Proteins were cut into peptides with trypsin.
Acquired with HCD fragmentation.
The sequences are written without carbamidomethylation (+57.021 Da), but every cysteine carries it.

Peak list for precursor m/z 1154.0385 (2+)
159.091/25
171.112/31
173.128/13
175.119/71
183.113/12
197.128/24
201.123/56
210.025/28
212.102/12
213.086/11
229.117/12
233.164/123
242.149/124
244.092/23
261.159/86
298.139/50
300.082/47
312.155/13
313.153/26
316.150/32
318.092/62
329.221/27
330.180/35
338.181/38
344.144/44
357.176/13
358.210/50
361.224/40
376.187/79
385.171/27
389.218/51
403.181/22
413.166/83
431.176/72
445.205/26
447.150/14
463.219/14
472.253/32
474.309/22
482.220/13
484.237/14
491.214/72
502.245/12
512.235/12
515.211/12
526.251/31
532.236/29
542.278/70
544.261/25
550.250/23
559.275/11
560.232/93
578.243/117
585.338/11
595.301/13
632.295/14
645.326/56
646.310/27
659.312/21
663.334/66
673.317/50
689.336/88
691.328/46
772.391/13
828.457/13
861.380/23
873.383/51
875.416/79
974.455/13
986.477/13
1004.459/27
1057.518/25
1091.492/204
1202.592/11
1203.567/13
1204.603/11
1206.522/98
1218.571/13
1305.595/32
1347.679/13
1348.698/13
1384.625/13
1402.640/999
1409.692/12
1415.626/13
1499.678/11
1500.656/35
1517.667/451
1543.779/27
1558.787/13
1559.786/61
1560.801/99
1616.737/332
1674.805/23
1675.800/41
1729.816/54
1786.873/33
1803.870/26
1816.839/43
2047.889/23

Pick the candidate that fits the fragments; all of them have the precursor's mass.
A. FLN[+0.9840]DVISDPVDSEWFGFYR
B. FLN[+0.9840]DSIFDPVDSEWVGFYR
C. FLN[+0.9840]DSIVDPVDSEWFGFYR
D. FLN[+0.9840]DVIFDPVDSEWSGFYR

The answer is FLN[+0.9840]DSIVDPVDSEWFGFYR, option C. The b and y ion matches total 15 for A, 11 for B, 19 for C and 7 for D.

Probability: 0.99
Fragment ions:
  159.091 imm W
  173.128 internal SI-CO
  175.119 y1
  183.113 internal SI-H2O
  197.128 internal PV
  201.123 internal SI
  213.086 internal DP
  229.117 internal LN[+0.9840]
  233.164 a2
  261.159 b2
  298.139 internal DSI-H2O
  300.082 internal N[+0.9840]DS-H2O
  312.155 internal VDP
  316.150 internal DSI
  318.092 internal N[+0.9840]DS
  338.181 y2
  344.144 internal LN[+0.9840]D
  376.187 b3
  431.176 internal LN[+0.9840]DS
  463.219 a4
  491.214 b4
  542.278 y4
  550.250 a5
  560.232 b5-H2O
  578.243 b5
  663.334 a6
  673.317 b6-H2O
  689.336 y5
  691.328 b6
  772.391 b7-H2O
  875.416 y6
  1004.459 y7
  1091.492 y8
  1206.522 y9
  1305.595 y10
  1384.625 y11-H2O
  1402.640 y11
  1415.626 b13-NH3
  1500.656 y12-NH3
  1517.667 y12
  1616.737 y13
  1729.816 y14
  1816.839 y15